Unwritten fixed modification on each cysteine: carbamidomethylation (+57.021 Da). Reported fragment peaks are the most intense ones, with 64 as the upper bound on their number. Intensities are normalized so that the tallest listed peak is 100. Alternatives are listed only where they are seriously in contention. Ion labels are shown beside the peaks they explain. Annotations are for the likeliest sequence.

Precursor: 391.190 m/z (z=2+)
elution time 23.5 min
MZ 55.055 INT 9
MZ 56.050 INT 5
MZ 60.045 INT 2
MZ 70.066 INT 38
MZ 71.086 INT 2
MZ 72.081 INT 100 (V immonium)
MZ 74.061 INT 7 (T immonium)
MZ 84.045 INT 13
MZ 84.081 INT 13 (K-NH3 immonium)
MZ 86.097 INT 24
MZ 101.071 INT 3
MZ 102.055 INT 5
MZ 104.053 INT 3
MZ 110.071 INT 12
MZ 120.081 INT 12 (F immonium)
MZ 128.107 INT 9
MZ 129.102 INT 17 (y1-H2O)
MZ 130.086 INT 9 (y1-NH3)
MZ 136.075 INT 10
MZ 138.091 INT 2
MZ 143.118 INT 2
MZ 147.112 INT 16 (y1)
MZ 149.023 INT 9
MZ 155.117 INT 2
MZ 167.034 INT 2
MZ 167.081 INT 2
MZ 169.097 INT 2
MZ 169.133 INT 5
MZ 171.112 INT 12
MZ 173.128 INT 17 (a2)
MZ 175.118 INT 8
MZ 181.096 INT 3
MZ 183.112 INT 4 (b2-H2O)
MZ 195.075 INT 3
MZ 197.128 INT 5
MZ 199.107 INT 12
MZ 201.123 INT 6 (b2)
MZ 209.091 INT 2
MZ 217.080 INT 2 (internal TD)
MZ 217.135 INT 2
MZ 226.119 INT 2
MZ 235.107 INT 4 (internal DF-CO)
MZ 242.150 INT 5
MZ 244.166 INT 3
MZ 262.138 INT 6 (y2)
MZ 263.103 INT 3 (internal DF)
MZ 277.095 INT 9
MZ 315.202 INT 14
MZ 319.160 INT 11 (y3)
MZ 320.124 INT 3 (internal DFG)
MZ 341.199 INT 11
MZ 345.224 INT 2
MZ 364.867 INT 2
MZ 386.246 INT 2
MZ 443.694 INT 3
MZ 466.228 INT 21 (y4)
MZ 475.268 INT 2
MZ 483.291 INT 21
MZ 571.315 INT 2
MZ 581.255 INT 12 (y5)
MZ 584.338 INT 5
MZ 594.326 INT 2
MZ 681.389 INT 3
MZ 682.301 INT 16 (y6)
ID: VTDFGDK
Probability correct: 99%
Mods: none
Elemental formula: C34H52N8O13
Calculated monoisotopic mass: 780.3654 Da
Share of listed intensity explained: 49%
Bond coverage: 6 of 6
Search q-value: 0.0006
Source protein: Cytoplasmic dynein 1 heavy chain 1 (Dync1h1, Q9JHU4)
Protein positions: 227-233
Precursor neutral mass: 780.365 Da
Order taken from the database: none

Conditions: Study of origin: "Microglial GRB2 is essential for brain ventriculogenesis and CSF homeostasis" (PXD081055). Biological source: Mus musculus. Conditions of this sample: material: whole brain; genotype: wild type (Grb2 fl/fl control). Protein digestion was performed with trypsin. Acquisition details: instrument Q Exactive Plus, fragmentation HCD.